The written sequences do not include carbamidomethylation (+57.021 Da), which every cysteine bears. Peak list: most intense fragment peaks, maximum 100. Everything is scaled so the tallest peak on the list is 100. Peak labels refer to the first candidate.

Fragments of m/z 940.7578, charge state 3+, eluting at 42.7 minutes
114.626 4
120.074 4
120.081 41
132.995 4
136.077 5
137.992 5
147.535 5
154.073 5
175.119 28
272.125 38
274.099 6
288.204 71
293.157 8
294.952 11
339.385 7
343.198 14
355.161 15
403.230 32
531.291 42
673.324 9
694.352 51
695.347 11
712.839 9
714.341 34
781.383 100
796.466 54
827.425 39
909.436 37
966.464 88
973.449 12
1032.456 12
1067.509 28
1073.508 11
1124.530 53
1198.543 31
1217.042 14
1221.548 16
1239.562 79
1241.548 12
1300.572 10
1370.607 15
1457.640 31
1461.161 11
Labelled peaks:
m/z 175.119: y1
m/z 288.204: y2
m/z 403.230: y3
m/z 531.291: y4
m/z 694.352: y5
m/z 781.383: y6
m/z 909.436: y7
m/z 966.464: y8
m/z 1067.509: y9
m/z 1124.530: y10
m/z 1239.562: y11
m/z 1370.607: y12
m/z 1457.640: y13
m/z 272.125: b3
m/z 714.341: b8
m/z 827.425: b9
m/z 1221.548: y11-H2O
m/z 1198.543: b13-H2O
m/z 120.081: imm. F
m/z 136.077: imm. Y
Possible sequences: {"VGDVTGGQLMNGSFSMDGTGQSYQDLR": "very strong"}
Modified residues: none | Elemental formula: C116H182N34O44S2 | Calculated mass: 2819.2491 Da | Cleavages seen: 16 of 26 | Protein: LIM/homeobox protein Lhx4 (LHX4, Q969G2) | Position in protein: 277-303

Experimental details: The analysed material came from Homo sapiens. Fragmentation mode: HCD.